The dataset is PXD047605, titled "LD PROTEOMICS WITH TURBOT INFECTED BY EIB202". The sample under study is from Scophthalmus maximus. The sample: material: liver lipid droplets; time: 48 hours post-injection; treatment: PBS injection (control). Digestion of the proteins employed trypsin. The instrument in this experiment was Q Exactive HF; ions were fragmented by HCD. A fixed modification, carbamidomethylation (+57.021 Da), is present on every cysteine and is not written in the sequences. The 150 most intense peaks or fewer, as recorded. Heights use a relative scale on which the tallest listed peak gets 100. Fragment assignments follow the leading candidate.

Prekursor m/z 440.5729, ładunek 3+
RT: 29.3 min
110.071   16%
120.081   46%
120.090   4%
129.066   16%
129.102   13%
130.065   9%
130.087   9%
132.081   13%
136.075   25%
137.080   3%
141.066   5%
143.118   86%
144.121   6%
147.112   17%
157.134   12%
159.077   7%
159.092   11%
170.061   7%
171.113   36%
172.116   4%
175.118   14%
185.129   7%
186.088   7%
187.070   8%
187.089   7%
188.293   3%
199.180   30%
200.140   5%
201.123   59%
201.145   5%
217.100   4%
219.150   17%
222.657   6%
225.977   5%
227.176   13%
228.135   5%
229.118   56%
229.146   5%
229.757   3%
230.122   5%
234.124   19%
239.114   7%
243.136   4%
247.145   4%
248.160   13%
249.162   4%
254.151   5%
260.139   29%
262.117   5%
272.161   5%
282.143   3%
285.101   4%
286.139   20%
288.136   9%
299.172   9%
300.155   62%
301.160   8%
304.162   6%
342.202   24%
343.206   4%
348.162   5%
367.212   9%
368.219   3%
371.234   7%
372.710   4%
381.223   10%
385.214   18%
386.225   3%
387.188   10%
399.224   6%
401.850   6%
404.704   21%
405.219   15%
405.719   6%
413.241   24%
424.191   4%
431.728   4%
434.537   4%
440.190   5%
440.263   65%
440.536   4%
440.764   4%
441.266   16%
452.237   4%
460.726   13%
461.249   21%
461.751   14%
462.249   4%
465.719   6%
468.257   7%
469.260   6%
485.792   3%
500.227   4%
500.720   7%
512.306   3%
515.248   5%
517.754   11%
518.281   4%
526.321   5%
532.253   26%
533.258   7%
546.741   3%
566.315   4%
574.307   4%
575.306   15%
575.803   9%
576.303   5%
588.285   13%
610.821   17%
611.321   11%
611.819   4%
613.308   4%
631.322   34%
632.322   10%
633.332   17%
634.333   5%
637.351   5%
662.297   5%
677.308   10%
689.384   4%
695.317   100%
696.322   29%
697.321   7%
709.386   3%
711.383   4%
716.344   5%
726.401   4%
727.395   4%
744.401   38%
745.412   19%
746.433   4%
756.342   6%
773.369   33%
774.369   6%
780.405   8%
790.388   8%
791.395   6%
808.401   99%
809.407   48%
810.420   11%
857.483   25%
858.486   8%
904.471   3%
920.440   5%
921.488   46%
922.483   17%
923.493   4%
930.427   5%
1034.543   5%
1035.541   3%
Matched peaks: y1 +K 147.112, y2 +T 248.160, y3 +H 385.214, y4 +M[Oxidation] 532.253, y5 +Y 695.317, y5²⁺ 348.162, y6 +L 808.401, y6²⁺ 404.704, y7 +L 921.488, y7²⁺ 461.249, y9²⁺ +DL 575.306, y10²⁺ +A 610.821, b2 +VA 171.113, b3 +D 286.139, b4 +L 399.224, b5 +L 512.306, y1-H2O 129.102, y1-NH3 130.087, y3-H2O 367.212, y4-CH4SO 468.257, y5-CH4SO 631.322, y5-H2O 677.308, y6-CH4SO 744.401, y6-H2O 790.388, y7-CH4SO 857.483, y7-H2O²⁺ 452.237, a2 143.118, ADL internal 300.155, DLL internal 342.202, ADLL internal 413.241, LYM[Oxidation] internal 424.191, immonium H 110.071, immonium Y 136.075, immonium Y isotope 137.080, a2 isotope 144.121, b2 isotope 172.116, y2 isotope 249.162, ADL internal isotope 301.160, DLL internal isotope 343.206, y3-H2O isotope 368.219, y7²⁺ isotope 461.751, y7²⁺ 2nd isotope 462.249, y4 isotope 533.258, y9²⁺ isotope 575.803, y9²⁺ 2nd isotope 576.303, y10²⁺ isotope 611.321, y10²⁺ 2nd isotope 611.819, y5-CH4SO isotope 632.322, y5 isotope 696.322, y5 2nd isotope 697.321, y6-H2O isotope 791.395, y6 isotope 809.407, y7-CH4SO isotope 858.486
Match: VADLLLYM[Oxidation]HTK (prob. 99%)
Elemental formula: C60H98N14O17S | Theoretical neutral mass: 1318.6955 Da | Precursor error: +1.0 ppm | Backbone bonds with an ion: 10 of 10 | Measured neutral mass: 1318.697 Da | Order not fixed by the main ion series: none
Another precursor seems to contribute: TWNFGQFHER (3+, m/z 441.21): y1 175.118, b2 288.136, y2 304.162, y4 588.285, y5 716.344, y6 773.369, y7 920.440